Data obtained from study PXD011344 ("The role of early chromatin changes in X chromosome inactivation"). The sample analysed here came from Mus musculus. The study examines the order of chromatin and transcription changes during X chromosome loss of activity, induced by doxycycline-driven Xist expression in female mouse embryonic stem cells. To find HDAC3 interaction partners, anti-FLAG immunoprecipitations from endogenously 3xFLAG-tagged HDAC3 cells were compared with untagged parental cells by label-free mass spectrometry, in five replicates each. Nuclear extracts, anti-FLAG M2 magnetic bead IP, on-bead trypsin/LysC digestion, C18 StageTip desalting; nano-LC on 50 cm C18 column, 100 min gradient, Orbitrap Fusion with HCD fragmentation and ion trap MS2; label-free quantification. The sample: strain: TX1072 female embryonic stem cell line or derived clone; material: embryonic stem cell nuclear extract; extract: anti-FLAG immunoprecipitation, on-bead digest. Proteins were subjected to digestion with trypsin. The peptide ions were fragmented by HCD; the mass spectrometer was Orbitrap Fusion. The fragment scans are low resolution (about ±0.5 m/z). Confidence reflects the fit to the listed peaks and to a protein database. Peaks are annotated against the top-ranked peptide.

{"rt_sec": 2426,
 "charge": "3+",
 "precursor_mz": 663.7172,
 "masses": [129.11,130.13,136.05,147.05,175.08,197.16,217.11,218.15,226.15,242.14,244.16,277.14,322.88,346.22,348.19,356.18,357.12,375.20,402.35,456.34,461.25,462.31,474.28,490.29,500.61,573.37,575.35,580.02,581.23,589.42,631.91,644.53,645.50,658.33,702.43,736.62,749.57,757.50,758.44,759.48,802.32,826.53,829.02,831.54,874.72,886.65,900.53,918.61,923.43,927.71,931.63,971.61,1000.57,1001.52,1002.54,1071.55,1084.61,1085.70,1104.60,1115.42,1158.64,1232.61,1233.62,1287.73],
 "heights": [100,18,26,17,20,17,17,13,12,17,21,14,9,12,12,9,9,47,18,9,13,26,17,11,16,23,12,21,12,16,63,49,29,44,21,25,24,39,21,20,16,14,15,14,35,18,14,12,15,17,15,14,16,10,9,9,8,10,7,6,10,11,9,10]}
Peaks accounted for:
  147.05 y1 +K
  218.15 y2 +A
  346.22 y3 +K
  474.28 y4 +Q
  573.37 y5 +V
  322.88 y6^2 +A
  757.50 y7 +L
  1000.57 y9 +NE
  1071.55 y10 +A
  1158.64 y11 +S
  580.02 y11^2
  1287.73 y12 +E
  736.62 y14^2 +AI
  874.72 y16^2 +YL
  242.14 b2 +KI
  589.42 b5 +YLA
  702.43 b6 +I
  831.54 b7 +E
  918.61 b8 +S
  1232.61 b11 +ANE
  129.11 y1-H2O
  456.34 y4-H2O
  900.53 b8-H2O
  971.61 b9-H2O
  749.57 b14-H2O^2
  644.53 y12^2 or y6
  886.65 b16^2 or y8
  136.05 Y immonium
  1001.52 y9 iso1
  1233.62 b11 iso1
Assignment: KIYLAIESANELAVQKAK - 0.99
Molecular formula: C90H153N23O27
Calculated mass: 1988.1306 Da
Precursor mass error: -0.4 ppm
Explained intensity: 50%
Cleavages seen: 14 of 17
Organism: Mus musculus
Neutral mass: 1988.130 Da
Order not shown by the fragments: K1-I2, Y3-L4, N10-E11